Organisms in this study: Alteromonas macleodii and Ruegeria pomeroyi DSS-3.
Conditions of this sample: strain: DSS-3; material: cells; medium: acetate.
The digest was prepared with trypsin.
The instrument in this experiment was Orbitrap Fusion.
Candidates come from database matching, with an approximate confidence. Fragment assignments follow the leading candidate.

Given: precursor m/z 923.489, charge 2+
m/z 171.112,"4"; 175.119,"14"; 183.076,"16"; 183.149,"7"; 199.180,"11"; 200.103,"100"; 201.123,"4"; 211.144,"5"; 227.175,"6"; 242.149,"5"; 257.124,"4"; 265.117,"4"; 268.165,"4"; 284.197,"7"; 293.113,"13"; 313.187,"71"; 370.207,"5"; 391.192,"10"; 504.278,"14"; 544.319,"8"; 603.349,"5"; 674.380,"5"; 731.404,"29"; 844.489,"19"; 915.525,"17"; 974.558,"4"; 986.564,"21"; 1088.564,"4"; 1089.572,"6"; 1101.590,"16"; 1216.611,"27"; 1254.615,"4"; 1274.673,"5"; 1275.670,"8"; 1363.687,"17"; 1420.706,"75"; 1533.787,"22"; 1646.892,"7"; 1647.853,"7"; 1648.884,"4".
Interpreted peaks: y_1 +R = 175.119, y_3 +SE = 391.192, y_4 +L = 504.278, y_5 +V = 603.349, y_6 +A = 674.380, y_7 +G = 731.404, y_8 +L = 844.489, y_9 +A = 915.525, y_10 +A = 986.564, y_11 +D = 1101.590, y_12 +D = 1216.611, y_13 +F = 1363.687, y_14 +G = 1420.706, y_15 +I = 1533.787, b_2 +AQ = 200.103, b_3 +L = 313.187, b_2-NH3 = 183.076, internal IG = 171.112, internal LI-CO = 199.180, internal LS = 201.123, internal LI = 227.175, internal QL = 242.149, internal LIG = 284.197
Leading candidate: AQLIGFDDAALGAVLSER
Confidence in the match: high
Other candidates: -
Theoretical neutral mass: 1844.9632 Da
Explained intensity: 84%
Cleavages seen: 15 of 17
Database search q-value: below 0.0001
Protein match: Efflux transporter, RND family, MFP subunit (SPO1497, Q5LTB7)
Protein's organism: Ruegeria pomeroyi
Measured neutral mass: 1844.963 Da